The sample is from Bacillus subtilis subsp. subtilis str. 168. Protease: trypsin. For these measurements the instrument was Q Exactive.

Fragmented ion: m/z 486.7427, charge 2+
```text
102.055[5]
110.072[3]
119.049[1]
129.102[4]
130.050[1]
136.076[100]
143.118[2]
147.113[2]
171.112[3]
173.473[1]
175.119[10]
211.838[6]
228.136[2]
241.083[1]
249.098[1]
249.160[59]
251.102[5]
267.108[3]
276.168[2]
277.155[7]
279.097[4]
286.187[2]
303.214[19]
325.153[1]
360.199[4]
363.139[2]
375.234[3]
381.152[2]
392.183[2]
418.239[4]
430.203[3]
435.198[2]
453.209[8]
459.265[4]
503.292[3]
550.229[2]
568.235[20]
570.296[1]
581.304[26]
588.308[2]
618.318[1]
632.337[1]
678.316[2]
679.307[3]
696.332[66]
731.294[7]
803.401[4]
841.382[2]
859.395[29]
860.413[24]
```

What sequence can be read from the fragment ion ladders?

Precursor record: m/z 486.7427 | charge 2+ | neutral mass 971.471 Da.

y ladder as read from the C-terminus, with water plus a proton (19.018) as the base:
y1 147.113: +128.095 = K
y2 303.214: +156.101 = R
y3 418.239: +115.025 = D
y4 581.304: +163.065 = Y
y5 696.332: +115.028 = D
y6 859.395: +163.063 = Y
Remaining mass between the last y ion and MH+: 113.08 = L/I

b series (read from the N-terminus; start 1.007, a proton):
b2 277.155: +276.148 = a gap that could be L/I + Y
b3 392.183: +115.028 = D

The peptide matched here is LYDYDRK; its mass is calculated as 971.471 Da. These steps cannot tell L from I.

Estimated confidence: very high
Assigned peaks:
  129.102 y1-H2O
  136.076 immonium Y
  147.113 y1
  249.160 a2
  251.102 int YD-CO
  277.155 b2
  279.097 int YD
  286.187 y2-NH3
  303.214 y2
  392.183 b3
  418.239 y3
  430.203 y6²⁺
  435.198 int YDR
  550.229 int DYDR
  581.304 y4
  678.316 y5-H2O
  679.307 y5-NH3
  696.332 y5
  841.382 y6-H2O
  859.395 y6